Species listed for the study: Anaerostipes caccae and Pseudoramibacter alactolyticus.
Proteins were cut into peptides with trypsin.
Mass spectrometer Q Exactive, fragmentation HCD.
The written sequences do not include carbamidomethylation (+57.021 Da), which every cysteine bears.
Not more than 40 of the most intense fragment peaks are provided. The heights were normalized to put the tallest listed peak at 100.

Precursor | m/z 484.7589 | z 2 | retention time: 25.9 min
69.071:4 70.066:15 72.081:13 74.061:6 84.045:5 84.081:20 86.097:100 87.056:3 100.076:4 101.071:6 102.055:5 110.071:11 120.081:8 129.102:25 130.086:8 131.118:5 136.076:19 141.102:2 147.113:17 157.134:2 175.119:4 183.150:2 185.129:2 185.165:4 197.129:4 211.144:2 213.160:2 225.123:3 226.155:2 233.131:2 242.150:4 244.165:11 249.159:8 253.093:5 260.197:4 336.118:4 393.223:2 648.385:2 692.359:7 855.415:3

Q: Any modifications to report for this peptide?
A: No.

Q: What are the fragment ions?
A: y1 +K = 147.113, y2 +P = 244.165, y6 = 692.359, y7 +Y = 855.415, y1-H2O = 129.102, y1-NH3 = 130.086, y2-H2O = 226.155, a2 = 249.159, int. LP-CO = 183.150, int. LP = 211.144, int. YGD = 336.118, Imm-P = 70.066, Imm-K-NH3 = 84.081, Imm-L/I = 86.097, Imm-Y = 136.076

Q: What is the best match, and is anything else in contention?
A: IYYGDLPK
Confidence: confident, 98%

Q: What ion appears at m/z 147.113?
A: You are looking at y1 at m/z 147.113, which corresponds to the last residue (K), charge 1+.

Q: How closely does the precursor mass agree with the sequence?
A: Calc. m/z 484.7580, error +1.8 ppm.

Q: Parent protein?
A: Bacterial Ig domain-containing protein (ANACAC_02951, B0MHI9, Anaerostipes caccae), residues 401 to 408.

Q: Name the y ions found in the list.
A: y1, y2, y6 and y7.